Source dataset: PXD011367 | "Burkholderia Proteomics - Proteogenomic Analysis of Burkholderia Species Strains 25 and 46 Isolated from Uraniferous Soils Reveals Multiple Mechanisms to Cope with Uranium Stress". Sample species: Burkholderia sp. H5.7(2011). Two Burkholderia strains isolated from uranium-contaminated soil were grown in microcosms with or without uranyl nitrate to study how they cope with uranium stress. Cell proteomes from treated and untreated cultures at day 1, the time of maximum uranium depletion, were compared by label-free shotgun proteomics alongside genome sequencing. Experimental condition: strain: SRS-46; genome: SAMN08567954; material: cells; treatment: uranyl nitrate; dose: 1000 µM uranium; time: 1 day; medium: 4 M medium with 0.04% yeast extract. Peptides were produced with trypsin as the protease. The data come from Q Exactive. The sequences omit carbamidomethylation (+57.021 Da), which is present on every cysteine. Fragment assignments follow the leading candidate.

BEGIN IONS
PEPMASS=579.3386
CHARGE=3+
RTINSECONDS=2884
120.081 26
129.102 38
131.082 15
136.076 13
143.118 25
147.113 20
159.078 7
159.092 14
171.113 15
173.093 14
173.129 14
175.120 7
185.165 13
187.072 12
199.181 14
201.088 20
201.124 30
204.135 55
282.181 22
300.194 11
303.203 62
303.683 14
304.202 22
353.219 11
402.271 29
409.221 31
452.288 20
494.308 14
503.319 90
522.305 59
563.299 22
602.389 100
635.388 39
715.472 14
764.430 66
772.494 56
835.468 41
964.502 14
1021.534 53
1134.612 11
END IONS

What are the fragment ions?
147.11 is y1, 204.14 is y2, 303.20 is y3, 402.27 is y4, 503.32 is y5, 602.39 is y6, 715.47 is y7, 772.49 is y8, 159.08 is b2, 409.22 is b4, 522.31 is b5, 635.39 is b6, 764.43 is b7, 835.47 is b8, 964.50 is b9, 1021.53 is b10, 1134.61 is b11, 129.10 is y1-18, 131.08 is a2, 494.31 is a5, 143.12 is int GL-28, 171.11 is int GL, 173.09 is int EA-28, 173.13 is int VT-28, 187.07 is int EG, 201.09 is int EA, 201.12 is int VT, 282.18 is int VTV-18, 300.19 is int VTV

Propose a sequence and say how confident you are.
1) SALHLLEAEGLVTVVGK (99%)